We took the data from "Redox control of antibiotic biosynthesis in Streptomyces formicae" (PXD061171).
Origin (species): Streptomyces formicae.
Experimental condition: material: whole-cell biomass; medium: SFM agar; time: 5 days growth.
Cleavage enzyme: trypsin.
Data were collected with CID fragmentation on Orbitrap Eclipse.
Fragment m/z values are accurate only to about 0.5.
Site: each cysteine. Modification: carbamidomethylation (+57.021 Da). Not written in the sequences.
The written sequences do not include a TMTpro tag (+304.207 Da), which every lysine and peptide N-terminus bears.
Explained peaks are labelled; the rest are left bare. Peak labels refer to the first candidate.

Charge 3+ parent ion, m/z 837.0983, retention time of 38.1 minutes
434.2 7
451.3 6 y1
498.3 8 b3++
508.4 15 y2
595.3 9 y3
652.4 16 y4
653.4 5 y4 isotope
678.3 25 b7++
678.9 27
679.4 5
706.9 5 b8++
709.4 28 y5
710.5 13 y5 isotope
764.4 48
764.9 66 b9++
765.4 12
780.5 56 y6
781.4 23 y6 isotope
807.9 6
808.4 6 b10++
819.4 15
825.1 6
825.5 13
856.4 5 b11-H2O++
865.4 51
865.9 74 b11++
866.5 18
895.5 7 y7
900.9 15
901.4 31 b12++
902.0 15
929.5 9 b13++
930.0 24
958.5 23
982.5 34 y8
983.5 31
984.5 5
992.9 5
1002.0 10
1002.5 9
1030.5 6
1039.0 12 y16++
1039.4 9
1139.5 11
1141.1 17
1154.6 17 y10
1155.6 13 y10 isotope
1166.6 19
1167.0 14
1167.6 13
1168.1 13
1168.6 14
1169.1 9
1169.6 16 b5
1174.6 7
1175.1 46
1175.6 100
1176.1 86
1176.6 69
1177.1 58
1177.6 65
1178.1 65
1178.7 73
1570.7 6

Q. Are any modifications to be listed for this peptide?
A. No.

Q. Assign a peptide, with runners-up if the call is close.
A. EKESSGEGDSDAGGSGK
Certainty: confident, 99%

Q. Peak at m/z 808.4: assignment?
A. m/z 808.4, ion b10++, the first 10 residues (EKESSGEGDS), charge 2+.

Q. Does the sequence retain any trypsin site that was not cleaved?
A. Missed sites: 1, after K2.

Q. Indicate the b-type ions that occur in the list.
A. b3, b5, b7, b8, b9, b10, b11, b12 and b13.